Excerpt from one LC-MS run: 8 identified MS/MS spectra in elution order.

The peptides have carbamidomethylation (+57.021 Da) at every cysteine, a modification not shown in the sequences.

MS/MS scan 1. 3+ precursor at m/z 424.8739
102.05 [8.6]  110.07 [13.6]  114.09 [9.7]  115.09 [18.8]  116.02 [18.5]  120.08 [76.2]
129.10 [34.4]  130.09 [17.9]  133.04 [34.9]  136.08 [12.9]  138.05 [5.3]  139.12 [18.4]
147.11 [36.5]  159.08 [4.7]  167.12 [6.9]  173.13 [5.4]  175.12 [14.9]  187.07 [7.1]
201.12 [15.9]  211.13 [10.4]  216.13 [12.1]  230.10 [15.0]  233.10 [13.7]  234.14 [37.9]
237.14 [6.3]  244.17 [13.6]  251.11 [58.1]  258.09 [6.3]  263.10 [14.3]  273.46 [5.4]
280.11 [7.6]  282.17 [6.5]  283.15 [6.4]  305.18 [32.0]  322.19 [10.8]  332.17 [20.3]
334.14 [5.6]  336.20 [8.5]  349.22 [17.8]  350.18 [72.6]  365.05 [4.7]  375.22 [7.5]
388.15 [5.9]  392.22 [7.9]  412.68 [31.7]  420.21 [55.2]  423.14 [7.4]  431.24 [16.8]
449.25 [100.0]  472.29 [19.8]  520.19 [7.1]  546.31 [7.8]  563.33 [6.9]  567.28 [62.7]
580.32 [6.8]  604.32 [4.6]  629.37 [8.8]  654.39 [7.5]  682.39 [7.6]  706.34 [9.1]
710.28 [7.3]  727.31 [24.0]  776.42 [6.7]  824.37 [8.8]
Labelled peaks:
mz,ion
147.11,y1
234.14,y2
305.18,y3
420.21,y4
567.28,y5
727.31,y6
824.37,y7
412.68,y7++
251.11,b2
350.18,b3
449.25,b4
546.31,b5
706.34,b6
129.10,y1-H2O
130.09,y1-NH3
216.13,y2-H2O
710.28,y6-NH3
233.10,b2-H2O
332.17,b3-H2O
431.24,b4-H2O
322.19,a3
159.08,int. AS
187.07,int. DA
230.10,int. PC-CO
237.14,int. HV
258.09,int. PC
263.10,int. FD
334.14,int. FDA
336.20,int. HVV
423.14,int. CFD
110.07,H immonium
120.08,F immonium
133.04,C(cam) immonium
Interpretation: [+42.0106]-AHVVPCFDASK (0.99)
Modifications: acetylation on the N-terminus | Precursor mass error: +2.4 ppm | Explained intensity: 74% | Protein: Filamin-A (FLNA, P21333) | Location: 1152-1162

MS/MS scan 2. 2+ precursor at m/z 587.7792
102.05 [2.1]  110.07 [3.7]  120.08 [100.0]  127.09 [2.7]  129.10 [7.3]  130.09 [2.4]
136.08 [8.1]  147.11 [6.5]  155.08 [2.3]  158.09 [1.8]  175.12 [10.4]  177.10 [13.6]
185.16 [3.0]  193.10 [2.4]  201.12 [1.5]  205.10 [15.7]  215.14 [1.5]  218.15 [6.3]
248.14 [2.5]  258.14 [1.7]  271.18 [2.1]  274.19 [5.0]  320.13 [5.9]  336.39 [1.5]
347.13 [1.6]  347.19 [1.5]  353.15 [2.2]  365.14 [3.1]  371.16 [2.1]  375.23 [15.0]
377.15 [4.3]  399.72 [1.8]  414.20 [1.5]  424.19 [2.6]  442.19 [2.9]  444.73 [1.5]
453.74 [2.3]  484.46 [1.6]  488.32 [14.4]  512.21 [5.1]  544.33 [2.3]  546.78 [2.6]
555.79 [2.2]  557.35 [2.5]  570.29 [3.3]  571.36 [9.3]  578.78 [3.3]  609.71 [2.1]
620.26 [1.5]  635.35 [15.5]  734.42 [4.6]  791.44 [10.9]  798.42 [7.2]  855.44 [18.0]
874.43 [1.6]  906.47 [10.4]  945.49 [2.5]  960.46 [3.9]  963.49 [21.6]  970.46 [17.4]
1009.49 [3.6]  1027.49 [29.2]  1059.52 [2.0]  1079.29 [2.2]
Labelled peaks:
mz,ion
175.12,y1
274.19,y2
375.23,y3
488.32,y4
635.35,y5
798.42,y6
399.72,y6++
855.44,y7
970.46,y8
1027.49,y9
205.10,b2
320.13,b3
377.15,b4
158.09,y1-NH3
571.36,y5-CH4SO
734.42,y6-CH4SO
791.44,y7-CH4SO
906.47,y8-CH4SO
963.49,y9-CH4SO
177.10,a2
578.78,precursor-H2O++
201.12,int. TV
215.14,int. IT
424.19,int. YM[+15.9949]I
120.08,F immonium
136.08,Y immonium
Interpretation: FGDGYM[+15.9949]ITVR (0.99)
Modifications: oxidation on M6 | Precursor mass error: -4.3 ppm | Explained intensity: 77% | Protein: ATP-binding cassette sub-family A member 2 (ABCA2, Q9BZC7) | Location: 2276-2285

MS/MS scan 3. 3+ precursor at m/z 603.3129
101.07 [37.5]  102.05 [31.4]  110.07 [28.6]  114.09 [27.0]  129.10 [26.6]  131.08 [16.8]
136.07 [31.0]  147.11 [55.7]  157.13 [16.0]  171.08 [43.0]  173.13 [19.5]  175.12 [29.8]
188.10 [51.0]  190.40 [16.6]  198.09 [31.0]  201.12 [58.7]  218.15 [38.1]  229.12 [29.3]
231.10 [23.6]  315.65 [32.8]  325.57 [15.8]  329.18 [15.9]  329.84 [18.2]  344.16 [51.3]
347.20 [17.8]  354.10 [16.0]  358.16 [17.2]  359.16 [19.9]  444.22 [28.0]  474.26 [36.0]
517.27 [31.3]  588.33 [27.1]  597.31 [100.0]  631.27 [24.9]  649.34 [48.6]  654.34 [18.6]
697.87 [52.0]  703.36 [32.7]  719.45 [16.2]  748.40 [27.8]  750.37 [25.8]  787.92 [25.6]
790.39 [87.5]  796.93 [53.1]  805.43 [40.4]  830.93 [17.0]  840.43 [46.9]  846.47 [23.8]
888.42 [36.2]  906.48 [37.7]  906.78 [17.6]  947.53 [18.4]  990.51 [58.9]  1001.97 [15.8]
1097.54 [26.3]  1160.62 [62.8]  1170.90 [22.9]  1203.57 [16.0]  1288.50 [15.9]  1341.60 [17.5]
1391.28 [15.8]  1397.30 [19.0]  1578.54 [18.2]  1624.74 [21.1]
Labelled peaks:
mz,ion
147.11,y1
218.15,y2
347.20,y3
588.33,y5
703.36,y6
790.39,y7
990.51,y9
1160.62,y11
649.34,y12++
697.87,y13++
748.40,y14++
796.93,y15++
840.43,y16++
129.10,y1-H2O
201.12,y2-NH3
329.18,y3-H2O
787.92,y15-H2O++
198.09,b2-H2O
315.65,b6-H2O++
344.16,b7-H2O++
888.42,b9-NH3
444.22,b9-H2O++
1203.57,b12-NH3
101.07,a1
188.10,a2
597.31,precursor-H2O+++
229.12,int. DL
102.05,E immonium
110.07,H immonium
Interpretation: QSPTPHGLSLSDLQEAK (0.99)
Modifications: none | Precursor mass error: +3.1 ppm | Explained intensity: 60% | Protein: Coagulation factor VIII (F8, P00451) | Location: 815-831

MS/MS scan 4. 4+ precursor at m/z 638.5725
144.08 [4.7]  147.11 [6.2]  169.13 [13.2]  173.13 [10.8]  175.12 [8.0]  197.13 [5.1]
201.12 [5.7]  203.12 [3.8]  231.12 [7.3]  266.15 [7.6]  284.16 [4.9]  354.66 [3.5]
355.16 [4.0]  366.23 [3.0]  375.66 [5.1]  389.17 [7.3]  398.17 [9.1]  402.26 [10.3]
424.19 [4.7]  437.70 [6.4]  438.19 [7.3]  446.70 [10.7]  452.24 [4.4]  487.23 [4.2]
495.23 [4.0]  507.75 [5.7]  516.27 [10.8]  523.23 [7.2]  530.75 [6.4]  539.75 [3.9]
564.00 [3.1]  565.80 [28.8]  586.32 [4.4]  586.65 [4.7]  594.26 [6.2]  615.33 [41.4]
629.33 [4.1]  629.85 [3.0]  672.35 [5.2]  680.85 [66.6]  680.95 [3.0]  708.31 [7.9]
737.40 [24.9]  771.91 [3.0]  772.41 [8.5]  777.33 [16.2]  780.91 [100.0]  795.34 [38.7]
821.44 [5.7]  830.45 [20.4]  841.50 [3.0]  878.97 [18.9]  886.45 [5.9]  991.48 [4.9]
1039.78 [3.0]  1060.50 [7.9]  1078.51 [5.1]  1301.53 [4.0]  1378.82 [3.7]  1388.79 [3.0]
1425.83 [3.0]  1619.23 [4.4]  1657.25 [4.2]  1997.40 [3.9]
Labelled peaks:
mz,ion
175.12,y1
402.26,y3
452.24,y8++
516.27,y9++
565.80,y10++
615.33,y11++
680.85,y12++
737.40,y13++
780.91,y14++
830.45,y15++
878.97,y16++
586.32,y16+++
523.23,b5
594.26,b6
708.31,b7
354.66,b7++
795.34,b8
398.17,b8++
446.70,b9++
1078.51,b11
539.75,b11++
886.45,y8-NH3
507.75,y9-NH3++
771.91,y14-H2O++
772.41,y14-NH3++
821.44,y15-H2O++
777.33,b8-H2O
389.17,b8-H2O++
437.70,b9-H2O++
438.19,b9-NH3++
487.23,b10-H2O++
530.75,b11-H2O++
495.23,a5
169.13,int. PV-CO
173.13,int. SI-CO
197.13,int. PV
201.12,int. SI
203.12,int. MV-CO
231.12,int. MV
266.15,int. SPV-H2O
284.16,int. SPV
Interpretation: N[+0.9840]GNHVANSPVSIMVVQSEIGDARR (0.90); else NGN[+0.9840]HVANSPVSIMVVQSEIGDARR (0.10)
The peaks do not settle the modification site.
Modifications: deamidation on N1 | Precursor mass error: +0.0 ppm | Explained intensity: 86% | Protein: Filamin-B (FLNB, O75369) | Location: 1981-2004

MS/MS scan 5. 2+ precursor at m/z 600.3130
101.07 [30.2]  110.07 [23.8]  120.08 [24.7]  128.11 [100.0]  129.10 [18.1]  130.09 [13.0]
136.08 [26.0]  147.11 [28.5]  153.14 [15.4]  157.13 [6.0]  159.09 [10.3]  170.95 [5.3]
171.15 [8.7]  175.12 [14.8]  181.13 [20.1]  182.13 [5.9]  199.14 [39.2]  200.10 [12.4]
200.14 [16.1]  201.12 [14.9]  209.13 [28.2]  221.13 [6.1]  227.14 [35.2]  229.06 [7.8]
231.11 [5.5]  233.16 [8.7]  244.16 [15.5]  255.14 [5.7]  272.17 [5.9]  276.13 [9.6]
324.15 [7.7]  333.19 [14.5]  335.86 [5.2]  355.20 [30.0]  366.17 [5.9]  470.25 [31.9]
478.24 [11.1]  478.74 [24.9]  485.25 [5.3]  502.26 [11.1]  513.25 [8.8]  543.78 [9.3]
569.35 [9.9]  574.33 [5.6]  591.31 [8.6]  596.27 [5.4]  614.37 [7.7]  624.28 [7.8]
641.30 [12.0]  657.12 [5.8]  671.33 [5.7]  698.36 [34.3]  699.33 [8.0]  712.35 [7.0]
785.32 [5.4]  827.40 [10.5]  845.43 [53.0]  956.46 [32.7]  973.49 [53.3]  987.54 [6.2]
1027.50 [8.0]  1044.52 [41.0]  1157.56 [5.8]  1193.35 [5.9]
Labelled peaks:
mz,ion
147.11,y1
333.19,y2
470.25,y3
698.36,y5
845.43,y6
973.49,y7
1044.52,y8
227.14,b2
355.20,b3
502.26,b4
129.10,y1-H2O
130.09,y1-NH3
956.46,y7-NH3
478.24,y7-H2O++
478.74,y7-NH3++
1027.50,y8-NH3
209.13,b2-H2O
128.11,a1
199.14,a2
591.31,precursor-H2O++
200.10,int. AQ
276.13,int. QF
324.15,int. HW
366.17,int. VEH
513.25,int. FVEH
101.07,Q immonium
110.07,H immonium
120.08,F immonium
159.09,W immonium
Interpretation: [+42.0106]-LAQFVEHWK (0.99)
Modifications: acetylation on the N-terminus | Precursor mass error: -1.7 ppm | Explained intensity: 70% | Protein: Spectrin alpha chain, non-erythrocytic 1 (SPTAN1, Q13813) | Location: 1845-1853

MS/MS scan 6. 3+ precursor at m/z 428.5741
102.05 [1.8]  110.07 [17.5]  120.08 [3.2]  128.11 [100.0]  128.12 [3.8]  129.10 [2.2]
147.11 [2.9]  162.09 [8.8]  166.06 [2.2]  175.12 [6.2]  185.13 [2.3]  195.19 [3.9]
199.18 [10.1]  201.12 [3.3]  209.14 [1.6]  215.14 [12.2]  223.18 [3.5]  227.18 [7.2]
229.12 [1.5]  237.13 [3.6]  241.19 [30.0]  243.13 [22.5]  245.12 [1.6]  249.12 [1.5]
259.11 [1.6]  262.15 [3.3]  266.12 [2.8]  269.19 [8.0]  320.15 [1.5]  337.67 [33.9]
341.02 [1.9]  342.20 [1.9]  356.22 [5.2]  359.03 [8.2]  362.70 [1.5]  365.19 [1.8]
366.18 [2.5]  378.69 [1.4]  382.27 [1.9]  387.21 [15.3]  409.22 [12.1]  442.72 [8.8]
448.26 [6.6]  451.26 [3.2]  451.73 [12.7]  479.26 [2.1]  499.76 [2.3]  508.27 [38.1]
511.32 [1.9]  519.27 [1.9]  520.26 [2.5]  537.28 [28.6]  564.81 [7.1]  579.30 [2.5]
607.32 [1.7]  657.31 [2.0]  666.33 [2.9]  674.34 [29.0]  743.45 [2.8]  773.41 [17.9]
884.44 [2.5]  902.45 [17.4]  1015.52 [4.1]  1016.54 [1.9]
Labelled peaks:
mz,ion
175.12,y1
262.15,y2
409.22,y3
537.28,y4
674.34,y5
337.67,y5++
773.41,y6
387.21,y6++
902.45,y7
451.73,y7++
508.27,y8++
564.81,y9++
269.19,b2
382.27,b3
511.32,b4
245.12,y2-NH3
519.27,y4-H2O
520.26,y4-NH3
657.31,y5-NH3
378.69,y6-NH3++
884.44,y7-H2O
442.72,y7-H2O++
499.76,y8-NH3++
128.11,a1
241.19,a2
199.18,int. IL-CO
201.12,int. EV-CO
209.14,int. VH-CO
215.14,int. LE-CO
227.18,int. IL
229.12,int. EV
237.13,int. VH
243.13,int. LE
266.12,int. HQ
342.20,int. LEV
356.22,int. ILE
365.19,int. VHQ
366.18,int. EVH
479.26,int. LEVH
102.05,E immonium
110.07,H immonium
120.08,F immonium
Interpretation: [+42.0106]-LILEVHQFSR (0.99)
Modifications: acetylation on the N-terminus | Precursor mass error: -2.3 ppm | Explained intensity: 87% | Protein: Spectrin beta chain, non-erythrocytic 1 (SPTBN1, Q01082) | Location: 2015-2024

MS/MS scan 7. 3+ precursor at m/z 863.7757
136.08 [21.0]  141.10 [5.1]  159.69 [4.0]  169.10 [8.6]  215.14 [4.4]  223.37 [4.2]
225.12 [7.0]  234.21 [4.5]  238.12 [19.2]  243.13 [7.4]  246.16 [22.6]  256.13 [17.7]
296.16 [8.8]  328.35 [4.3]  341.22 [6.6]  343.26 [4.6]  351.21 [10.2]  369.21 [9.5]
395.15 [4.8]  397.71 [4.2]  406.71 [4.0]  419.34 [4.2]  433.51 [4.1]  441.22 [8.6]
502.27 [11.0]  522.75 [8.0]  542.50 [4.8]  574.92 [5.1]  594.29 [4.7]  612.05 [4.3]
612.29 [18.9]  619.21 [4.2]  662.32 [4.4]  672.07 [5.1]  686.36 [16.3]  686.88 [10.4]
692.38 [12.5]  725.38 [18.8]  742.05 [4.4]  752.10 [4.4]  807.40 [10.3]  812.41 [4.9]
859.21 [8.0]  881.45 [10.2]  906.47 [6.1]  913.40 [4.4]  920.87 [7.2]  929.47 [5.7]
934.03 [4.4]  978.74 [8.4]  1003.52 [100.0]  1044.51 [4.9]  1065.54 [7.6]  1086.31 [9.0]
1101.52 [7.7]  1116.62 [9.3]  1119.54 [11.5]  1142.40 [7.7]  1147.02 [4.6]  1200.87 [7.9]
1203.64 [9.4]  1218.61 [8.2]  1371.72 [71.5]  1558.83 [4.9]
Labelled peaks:
mz,ion
246.16,y2
692.38,y6
807.40,y7
906.47,y8
1003.52,y9
502.27,y9++
1116.62,y10
1203.64,y11
1371.72,y13
686.36,y13++
243.13,b2
612.29,b7
725.38,b8
812.41,b9
1119.54,b12
1218.61,b13
225.12,b2-H2O
296.16,b3-H2O
594.29,b7-H2O
881.45,b10-H2O
1044.51,b11-H2O
1101.52,b12-H2O
215.14,a2
141.10,int. PA-CO
169.10,int. PA
238.12,int. PAS-H2O
256.13,int. PAS
369.21,int. PASL
136.08,Y immonium
Interpretation: [+42.0106]-VTASGPGLSSYGVPASLPVDFAIDAR (0.99)
Modifications: acetylation on the N-terminus | Precursor mass error: -2.7 ppm | Explained intensity: 70% | Protein: Filamin-B (FLNB, O75369) | Location: 1520-1545

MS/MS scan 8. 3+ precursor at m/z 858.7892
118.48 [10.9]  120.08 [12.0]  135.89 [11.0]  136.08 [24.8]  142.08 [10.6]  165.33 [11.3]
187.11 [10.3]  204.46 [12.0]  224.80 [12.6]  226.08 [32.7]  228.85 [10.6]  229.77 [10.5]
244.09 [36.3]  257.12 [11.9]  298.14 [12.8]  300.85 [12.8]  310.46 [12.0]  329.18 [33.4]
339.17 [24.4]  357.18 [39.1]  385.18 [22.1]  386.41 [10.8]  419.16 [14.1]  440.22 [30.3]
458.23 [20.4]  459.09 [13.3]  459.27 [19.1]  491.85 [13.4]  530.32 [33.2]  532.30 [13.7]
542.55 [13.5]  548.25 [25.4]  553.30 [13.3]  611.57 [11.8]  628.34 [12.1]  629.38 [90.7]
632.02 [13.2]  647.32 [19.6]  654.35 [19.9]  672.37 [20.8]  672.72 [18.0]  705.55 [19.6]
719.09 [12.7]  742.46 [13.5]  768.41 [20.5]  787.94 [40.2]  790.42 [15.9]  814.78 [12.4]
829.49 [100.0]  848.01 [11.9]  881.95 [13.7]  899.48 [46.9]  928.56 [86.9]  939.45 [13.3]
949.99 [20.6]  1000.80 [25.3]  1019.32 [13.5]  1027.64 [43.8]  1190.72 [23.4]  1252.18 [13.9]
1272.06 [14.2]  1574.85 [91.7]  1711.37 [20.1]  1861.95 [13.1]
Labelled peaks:
mz,ion
459.27,y4
530.32,y5
629.38,y6
742.46,y7
829.49,y8
928.56,y9
1027.64,y10
1190.72,y11
1574.85,y15
787.94,y15++
244.09,b2
357.18,b3
458.23,b4
672.37,b6
899.48,b8
226.08,b2-H2O
339.17,b3-H2O
440.22,b4-H2O
553.30,b5-H2O
654.35,b6-H2O
329.18,a3
385.18,int. PGTE
136.08,Y immonium
Interpretation: [+42.0106]-NSITLTNLTPGTEYVVSIVALNGR (0.90)
Modifications: acetylation on the N-terminus | Precursor mass error: -9.4 ppm | Explained intensity: 61% | Protein: Fibronectin (FN1, P02751) | Location: 1502-1525

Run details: The sample is from Homo sapiens. Digest: trypsin. Precursor fragmentation: HCD.